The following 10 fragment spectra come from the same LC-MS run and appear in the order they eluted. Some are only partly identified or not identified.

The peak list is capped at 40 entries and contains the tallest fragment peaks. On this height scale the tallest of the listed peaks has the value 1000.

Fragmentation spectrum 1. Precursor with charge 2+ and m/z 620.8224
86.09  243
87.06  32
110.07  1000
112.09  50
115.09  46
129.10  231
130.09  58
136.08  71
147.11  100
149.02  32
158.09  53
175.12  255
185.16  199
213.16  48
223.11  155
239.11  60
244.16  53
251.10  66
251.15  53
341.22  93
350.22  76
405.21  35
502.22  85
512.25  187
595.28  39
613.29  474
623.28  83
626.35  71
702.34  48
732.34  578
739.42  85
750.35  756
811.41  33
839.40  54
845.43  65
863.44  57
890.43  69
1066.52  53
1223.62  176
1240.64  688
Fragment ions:
175.12 y1 +R
739.42 y6
502.22 b4
702.34 b6 +LS
839.40 b7 +H
1066.52 b9 +VQ
158.09 y1-NH3
811.41 a7
1240.64 precursor
110.07 H immonium
112.09 R-NH3 immonium
Suggested sequence: RETDLSHVQR (probable)

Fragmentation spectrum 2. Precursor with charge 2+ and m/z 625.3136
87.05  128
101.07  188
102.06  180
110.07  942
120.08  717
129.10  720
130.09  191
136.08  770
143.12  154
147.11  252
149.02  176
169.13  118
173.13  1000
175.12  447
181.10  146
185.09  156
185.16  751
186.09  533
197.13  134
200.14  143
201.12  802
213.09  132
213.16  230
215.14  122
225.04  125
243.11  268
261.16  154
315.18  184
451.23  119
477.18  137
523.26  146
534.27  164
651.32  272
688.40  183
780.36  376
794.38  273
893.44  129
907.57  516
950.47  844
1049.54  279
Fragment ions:
147.11 y1 +K
261.16 y2 +N
534.27 y4 +SW
794.38 y6 +PY
213.16 b2 +LV
129.10 y1-H2O
130.09 y1-NH3
185.16 a2
87.05 N immonium
102.06 E immonium
136.08 Y immonium
Suggested sequence: LVENPYSWNK (secure)
Probable co-eluting peptide: SLVGLEQANYR, charge 2, m/z 625.33; its peaks: y1 175.12, b2 201.12, y4 523.26, y5 651.32, y6 780.36, y7 893.44, y8 950.47, y9 1049.54

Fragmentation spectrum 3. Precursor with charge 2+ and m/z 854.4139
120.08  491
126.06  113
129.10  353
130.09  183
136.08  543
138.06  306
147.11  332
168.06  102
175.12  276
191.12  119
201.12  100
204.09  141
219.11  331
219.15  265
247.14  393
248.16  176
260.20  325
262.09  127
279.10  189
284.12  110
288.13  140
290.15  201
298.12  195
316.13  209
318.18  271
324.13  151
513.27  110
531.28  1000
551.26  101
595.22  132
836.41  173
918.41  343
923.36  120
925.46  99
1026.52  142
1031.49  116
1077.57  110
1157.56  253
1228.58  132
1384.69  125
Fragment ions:
175.12 y1 +R
1026.52 y9
1157.56 y10 +M
1384.69 y12 +NL
324.13 b3 +DAH
551.26 b5 +NL
136.08 Y immonium
Suggested sequence: DAHNLMTTSQIYASR (probable)

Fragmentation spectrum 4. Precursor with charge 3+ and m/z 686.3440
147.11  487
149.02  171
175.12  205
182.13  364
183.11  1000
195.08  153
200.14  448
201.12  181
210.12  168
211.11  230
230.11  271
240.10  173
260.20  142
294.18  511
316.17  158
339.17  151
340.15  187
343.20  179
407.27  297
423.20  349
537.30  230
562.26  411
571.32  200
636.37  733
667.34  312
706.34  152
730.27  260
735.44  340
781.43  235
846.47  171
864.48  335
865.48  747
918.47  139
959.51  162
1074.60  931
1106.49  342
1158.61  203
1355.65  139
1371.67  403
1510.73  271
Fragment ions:
147.11 y1 +K
562.26 y5
918.47 y9
1510.73 y15
316.17 b3-H2O
Suggested sequence: FSVVNPATGEHLGSVPAC(+57.02)SK (uncertain)

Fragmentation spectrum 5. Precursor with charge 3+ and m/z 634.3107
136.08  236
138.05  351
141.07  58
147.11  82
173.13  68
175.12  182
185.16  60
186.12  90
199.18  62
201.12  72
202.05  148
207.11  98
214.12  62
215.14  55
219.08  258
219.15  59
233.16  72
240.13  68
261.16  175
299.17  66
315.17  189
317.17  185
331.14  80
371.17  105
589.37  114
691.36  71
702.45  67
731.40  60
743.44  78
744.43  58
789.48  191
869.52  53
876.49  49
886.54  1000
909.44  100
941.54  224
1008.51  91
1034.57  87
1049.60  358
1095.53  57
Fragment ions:
147.11 y1 +K
261.16 y2 +N
299.17 b3 +NAL
1095.53 y9-CH4SO
Suggested sequence: NALSGWLC(+57.02)M(+15.99)QHNLVNK (uncertain)

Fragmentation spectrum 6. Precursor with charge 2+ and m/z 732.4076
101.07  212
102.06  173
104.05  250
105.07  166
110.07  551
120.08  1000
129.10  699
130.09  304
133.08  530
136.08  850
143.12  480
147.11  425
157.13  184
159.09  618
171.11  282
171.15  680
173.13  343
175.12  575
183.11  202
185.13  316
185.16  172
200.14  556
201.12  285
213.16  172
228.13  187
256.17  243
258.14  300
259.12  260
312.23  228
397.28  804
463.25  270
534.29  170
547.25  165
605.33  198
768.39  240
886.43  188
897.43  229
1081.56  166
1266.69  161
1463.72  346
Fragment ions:
147.11 y1 +K
463.25 y4 +STQ
534.29 y5 +A
605.33 y6 +A
768.39 y7 +Y
897.43 y8 +E
1081.56 y10 +AL
312.23 b3 +VVL
129.10 y1-H2O
130.09 y1-NH3
258.14 y2-NH3
171.15 a2
256.17 LAA internal
102.06 E immonium
136.08 Y immonium
Suggested sequence: VVLAALEYAASTQK (secure)

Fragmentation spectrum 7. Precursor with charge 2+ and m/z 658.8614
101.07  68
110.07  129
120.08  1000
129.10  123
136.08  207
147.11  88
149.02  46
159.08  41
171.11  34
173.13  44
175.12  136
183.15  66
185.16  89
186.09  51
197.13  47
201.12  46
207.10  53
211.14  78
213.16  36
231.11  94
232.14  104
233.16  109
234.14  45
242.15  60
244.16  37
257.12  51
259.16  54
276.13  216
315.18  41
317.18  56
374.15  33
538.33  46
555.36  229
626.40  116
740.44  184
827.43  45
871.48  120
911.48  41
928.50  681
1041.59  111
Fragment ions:
175.12 y1 +R
232.14 y2 +G
555.36 y5 +PLI
626.40 y6 +A
740.44 y7 +N
871.48 y8 +M
928.50 y9 +G
1041.59 y10 +I
276.13 b3 +GAF
538.33 y5-NH3
911.48 y9-NH3
101.07 a2
171.11 IG internal
183.15 PL-CO internal
186.09 NA internal
211.14 PL internal
374.15 GMNA internal
120.08 F immonium
Suggested sequence: GAFIGMNAPLIGR (secure)

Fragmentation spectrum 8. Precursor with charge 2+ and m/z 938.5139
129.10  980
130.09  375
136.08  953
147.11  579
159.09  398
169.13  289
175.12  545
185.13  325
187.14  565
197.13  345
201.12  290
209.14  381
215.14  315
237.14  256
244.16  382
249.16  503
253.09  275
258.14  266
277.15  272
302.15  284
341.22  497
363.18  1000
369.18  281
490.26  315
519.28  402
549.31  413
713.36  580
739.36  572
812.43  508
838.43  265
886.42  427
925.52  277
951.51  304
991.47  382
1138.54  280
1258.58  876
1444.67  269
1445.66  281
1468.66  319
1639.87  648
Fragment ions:
147.11 y1 +K
363.18 y3 +SE
519.28 y5 +GV
739.36 y7 +GY
838.43 y8 +V
951.51 y9 +L
277.15 b2 +YL
713.36 b6
812.43 b7 +V
925.52 b8 +L
129.10 y1-H2O
130.09 y1-NH3
258.14 y2-H2O
249.16 a2
136.08 Y immonium
Suggested sequence: YLLDHAVLLVGYGVSEK (secure)
Probable co-eluting peptide: GIMMWGESVSHALDMGR, charge 2, m/z 938.93; its peaks: y1 175.12, b3 302.15, y8 886.42, y12 1258.58, y13 1444.67

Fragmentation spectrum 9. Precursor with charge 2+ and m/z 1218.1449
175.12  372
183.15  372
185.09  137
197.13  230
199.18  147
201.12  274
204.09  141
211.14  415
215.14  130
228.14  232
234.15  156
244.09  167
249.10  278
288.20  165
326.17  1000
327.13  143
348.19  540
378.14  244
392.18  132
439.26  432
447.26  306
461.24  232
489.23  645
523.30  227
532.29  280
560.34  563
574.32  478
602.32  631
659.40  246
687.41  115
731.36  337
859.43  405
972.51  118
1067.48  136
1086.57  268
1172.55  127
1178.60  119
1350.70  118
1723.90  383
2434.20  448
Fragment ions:
234.15 y2 +SK
348.19 y3 +N
447.26 y4 +V
560.34 y5 +L
659.40 y6 +V
1350.70 y13
211.14 b2 +LP
439.26 b4 +ID
602.32 b5 +Y
972.51 b8 +IEQ
183.15 a2
574.32 a5
326.17 PID internal
392.18 IDY internal
489.23 PIDY internal
731.36 PIDYIE internal
Suggested sequence: LPIDYIEQLSTGM(+15.99)ADIVLVNSK (probable)

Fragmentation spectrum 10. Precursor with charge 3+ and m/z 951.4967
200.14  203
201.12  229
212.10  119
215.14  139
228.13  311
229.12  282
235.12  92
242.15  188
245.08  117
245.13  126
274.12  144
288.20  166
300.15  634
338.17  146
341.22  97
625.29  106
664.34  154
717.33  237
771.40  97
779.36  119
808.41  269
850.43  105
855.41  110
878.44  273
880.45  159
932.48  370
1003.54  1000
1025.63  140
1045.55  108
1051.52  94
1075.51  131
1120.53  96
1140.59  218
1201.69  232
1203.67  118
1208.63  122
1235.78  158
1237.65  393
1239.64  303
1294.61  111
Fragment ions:
1003.54 y9
1140.59 y10 +H
1237.65 y11 +P
300.15 b3 +ALD
771.40 b7
1208.63 b11-H2O
341.22 NLL internal
Suggested sequence: ALDLMNLLQVDEIFPHPTNIQTTTK (uncertain)

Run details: In terms of species, the sample is from Schistosoma mansoni. Conditions of this sample: material: male head; time: adult, 45 days after mouse infection; sex: male. For digestion, trypsin was used.